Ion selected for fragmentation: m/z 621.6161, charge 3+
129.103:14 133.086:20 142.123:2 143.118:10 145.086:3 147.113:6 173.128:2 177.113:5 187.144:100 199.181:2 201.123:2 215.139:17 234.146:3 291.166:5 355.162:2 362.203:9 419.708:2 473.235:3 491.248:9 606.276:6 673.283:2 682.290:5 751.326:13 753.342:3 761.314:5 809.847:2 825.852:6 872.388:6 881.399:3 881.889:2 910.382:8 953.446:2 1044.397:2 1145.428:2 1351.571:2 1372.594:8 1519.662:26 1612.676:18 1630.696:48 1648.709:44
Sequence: TLEGVSIGDSLFDEAGSK with a calcium ion in place of two protons (+37.947 Da); the site is not settled (prob. 90%)
Measured neutral mass: 1861.826 Da
Peak annotations: 129.103 (y1-H2O), 147.113 (y1), 173.128 (int SI-CO), 187.144 (a2), 201.123 (int SI), 215.139 (b2), 234.146 (y2), 291.166 (y3), 362.203 (y4), 473.235 (y5-H2O), 491.248 (y5), 606.276 (y6), 673.283 (y13-H2O++), 682.290 (y13++), 751.326 (y15-H2O++), 753.342 (y7), 872.388 (y17-H2O++), 881.399 (y17++), 910.382 (b9), 953.446 (y9), 1372.594 (b13), 1519.662 (y15), 1630.696 (y16-H2O), 1648.709 (y16)

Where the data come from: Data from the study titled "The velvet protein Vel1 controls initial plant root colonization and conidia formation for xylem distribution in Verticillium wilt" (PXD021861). Organism: Verticillium dahliae JR2. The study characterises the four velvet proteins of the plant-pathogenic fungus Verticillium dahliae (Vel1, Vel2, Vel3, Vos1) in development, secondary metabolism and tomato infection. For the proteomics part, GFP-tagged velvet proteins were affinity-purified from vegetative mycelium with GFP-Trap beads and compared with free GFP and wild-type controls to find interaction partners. Experimental condition: strain: JR2; material: mycelium; medium: potato dextrose medium; time: 72 h growth; extract: GFP-Trap affinity pull-down. Protease used: trypsin. Data acquired on Q Exactive HF. Where isotope peaks gave a fragment's charge, it was converted to its singly charged m/z.